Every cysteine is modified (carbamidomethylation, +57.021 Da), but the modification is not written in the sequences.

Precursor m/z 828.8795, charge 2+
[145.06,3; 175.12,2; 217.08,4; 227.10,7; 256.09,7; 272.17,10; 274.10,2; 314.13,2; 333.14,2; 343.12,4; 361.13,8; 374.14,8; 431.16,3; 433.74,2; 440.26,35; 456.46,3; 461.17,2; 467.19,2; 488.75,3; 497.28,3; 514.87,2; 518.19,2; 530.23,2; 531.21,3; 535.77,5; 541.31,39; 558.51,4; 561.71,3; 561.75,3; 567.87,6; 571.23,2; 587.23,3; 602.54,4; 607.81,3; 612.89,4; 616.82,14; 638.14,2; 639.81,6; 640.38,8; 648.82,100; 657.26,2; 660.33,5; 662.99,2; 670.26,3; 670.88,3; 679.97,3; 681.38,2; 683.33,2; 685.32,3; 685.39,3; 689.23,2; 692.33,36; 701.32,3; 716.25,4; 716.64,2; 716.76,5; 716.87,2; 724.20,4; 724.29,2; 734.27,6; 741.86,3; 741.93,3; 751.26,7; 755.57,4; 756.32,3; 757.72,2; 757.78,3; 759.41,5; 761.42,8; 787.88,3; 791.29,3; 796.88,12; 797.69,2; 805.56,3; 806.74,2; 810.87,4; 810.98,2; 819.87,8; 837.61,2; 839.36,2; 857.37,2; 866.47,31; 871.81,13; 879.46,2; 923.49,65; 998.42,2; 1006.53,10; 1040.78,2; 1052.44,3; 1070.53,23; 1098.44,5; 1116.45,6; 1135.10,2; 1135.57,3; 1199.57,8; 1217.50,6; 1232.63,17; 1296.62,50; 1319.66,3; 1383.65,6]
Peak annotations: y1 at 175.12 | y2 at 272.17 | y4 at 440.26 | y5 at 541.31 | y6 at 640.38 | y8 at 866.47 | y8 2+ at 433.74 | y9 at 923.49 | y10 at 1070.53 | y10 2+ at 535.77 | y11 at 1199.57 | y12 at 1296.62 | y12 2+ at 648.82 | y13 at 1383.65 | y13 2+ at 692.33 | b2 at 145.06 | b3 at 274.10 | b4 at 361.13 | b6 at 587.23 | b7 at 734.27 | b8 at 791.29 | b11 at 1116.45 | b12 at 1217.50 | y10-CH4SO at 1006.53 | y11-CH4SO at 1135.57 | y12-CH4SO at 1232.63 | y12-CH4SO 2+ at 616.82 | y12-H2O 2+ at 639.81 | y13-CH4SO at 1319.66 | y13-CH4SO 2+ at 660.33 | y13-H2O 2+ at 683.33 | b3-H2O at 256.09 | b4-H2O at 343.12 | b7-CH4SO at 670.26 | b7-H2O at 716.25 | b11-CH4SO at 1052.44 | b11-H2O at 1098.44 | a4 at 333.14 | prec-CH4SO 2+ at 796.88 | prec-H2O 2+ at 819.87 | internal SE at 217.08 | internal PE at 227.10 | internal ESP at 314.13 | internal PEM(ox) at 374.14 | internal PEM(ox)G at 431.16 | internal SPEM(ox) at 461.17 | internal PEM(ox)GPE at 657.26
First choice: GSESPEM(ox)GPEVTPAPR, confident
Modified residues: oxidation on M7
Monoisotopic mass: 1655.7461 Da
Explained intensity: 78%
Cleavages seen: 12 of 15
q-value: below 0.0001
Source protein: DNA-binding protein RFX5 (RFX5, P48382)
Protein positions: 182-197
Organism: Homo sapiens
Residues whose order the peaks leave open: G1-S2, P9-E10, P13-A14

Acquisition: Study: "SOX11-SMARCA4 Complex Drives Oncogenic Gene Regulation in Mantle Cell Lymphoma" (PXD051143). The sample derives from Homo sapiens. Sample details: strain: JVM2; material: nuclear protein extract; genotype: BioID2-SOX11 fusion; treatment: doxycycline 0.1 ug/mL and biotin 50 uM; time: 24 h; extract: streptavidin pull-down of biotinylated proteins. The peptides come from proteins digested with trypsin. Mass spectrometer: Orbitrap Fusion Lumos. Fragmentation method: HCD.